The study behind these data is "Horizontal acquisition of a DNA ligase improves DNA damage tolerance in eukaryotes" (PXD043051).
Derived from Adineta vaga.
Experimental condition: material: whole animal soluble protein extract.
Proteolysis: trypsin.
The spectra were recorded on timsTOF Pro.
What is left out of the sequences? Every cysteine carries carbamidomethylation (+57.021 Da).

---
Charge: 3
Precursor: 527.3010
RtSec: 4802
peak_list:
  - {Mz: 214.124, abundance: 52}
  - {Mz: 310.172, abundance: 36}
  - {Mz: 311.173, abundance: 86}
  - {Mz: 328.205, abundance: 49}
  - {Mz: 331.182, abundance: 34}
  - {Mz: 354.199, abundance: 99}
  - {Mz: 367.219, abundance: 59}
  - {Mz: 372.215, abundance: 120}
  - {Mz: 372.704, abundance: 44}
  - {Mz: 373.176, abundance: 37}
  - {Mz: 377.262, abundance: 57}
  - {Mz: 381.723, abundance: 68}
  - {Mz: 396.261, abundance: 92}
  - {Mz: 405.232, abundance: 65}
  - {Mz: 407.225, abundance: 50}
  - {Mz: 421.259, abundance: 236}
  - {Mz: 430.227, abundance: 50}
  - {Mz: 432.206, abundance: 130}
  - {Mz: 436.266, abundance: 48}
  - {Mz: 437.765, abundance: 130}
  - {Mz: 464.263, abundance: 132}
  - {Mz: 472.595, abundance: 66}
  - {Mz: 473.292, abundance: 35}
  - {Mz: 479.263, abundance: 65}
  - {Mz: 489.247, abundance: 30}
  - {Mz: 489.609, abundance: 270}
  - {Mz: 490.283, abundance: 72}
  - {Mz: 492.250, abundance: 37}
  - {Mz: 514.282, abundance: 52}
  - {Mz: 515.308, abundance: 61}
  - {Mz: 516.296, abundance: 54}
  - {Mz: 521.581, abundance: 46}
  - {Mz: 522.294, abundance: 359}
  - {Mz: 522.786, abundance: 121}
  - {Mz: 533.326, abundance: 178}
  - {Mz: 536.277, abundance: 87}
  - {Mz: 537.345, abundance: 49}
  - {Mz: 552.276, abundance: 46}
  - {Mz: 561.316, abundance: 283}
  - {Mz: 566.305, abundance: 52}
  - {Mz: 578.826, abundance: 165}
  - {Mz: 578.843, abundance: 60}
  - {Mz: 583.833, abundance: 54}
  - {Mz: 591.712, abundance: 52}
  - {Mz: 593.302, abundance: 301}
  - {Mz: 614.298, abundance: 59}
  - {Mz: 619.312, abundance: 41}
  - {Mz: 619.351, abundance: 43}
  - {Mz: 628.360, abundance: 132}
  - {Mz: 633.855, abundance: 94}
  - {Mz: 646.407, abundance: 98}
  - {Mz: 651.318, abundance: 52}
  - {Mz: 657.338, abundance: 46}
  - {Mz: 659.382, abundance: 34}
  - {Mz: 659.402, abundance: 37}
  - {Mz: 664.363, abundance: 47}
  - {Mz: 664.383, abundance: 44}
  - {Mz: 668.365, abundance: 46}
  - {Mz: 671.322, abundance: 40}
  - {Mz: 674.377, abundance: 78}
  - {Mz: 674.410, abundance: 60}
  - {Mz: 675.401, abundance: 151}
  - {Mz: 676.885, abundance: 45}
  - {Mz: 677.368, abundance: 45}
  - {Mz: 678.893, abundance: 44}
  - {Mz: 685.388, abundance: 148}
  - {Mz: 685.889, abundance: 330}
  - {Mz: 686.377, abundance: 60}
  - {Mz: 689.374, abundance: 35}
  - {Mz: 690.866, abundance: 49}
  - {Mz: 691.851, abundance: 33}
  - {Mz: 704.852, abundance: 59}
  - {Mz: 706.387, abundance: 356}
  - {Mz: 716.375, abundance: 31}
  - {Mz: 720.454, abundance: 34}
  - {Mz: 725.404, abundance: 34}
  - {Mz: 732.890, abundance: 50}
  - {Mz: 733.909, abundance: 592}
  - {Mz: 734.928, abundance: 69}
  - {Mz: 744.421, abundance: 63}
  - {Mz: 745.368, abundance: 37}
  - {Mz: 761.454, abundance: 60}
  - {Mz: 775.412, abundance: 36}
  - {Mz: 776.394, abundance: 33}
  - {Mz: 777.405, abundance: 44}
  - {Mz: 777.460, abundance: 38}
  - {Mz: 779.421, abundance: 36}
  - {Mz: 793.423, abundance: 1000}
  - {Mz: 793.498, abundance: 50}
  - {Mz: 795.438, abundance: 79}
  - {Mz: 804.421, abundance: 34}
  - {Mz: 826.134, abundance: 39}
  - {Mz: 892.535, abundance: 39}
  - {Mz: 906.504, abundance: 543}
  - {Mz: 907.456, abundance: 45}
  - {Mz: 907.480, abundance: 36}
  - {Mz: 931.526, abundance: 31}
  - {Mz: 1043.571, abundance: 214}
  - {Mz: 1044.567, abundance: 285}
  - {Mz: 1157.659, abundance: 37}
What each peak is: 311.173 int. PNV, 407.225 b4-NH3, 421.259 y3, 437.765 b8++, 464.263 int. NVLH, 489.609 y13+++, 522.294 y9++, 536.277 y4, 537.345 b5, 561.316 int. PNVLH, 578.826 y10++, 593.302 y5, 619.351 y11-H2O++, 628.360 y11++, 646.407 a6, 674.410 b6, 685.388 y12++, 689.374 y6-NH3, 706.387 y6, 725.404 y13-NH3++, 733.909 y13++, 775.412 y7-H2O, 776.394 y7-NH3, 793.423 y7, 906.504 y8, 1043.571 y9
Possible sequences:
1. LPNVLHISLGDFVR [99%]
Modified residues: none
Chemical formula: C73H118N20O19
Precursor error: -4.5 ppm
Backbone bonds with an ion: 11 of 13
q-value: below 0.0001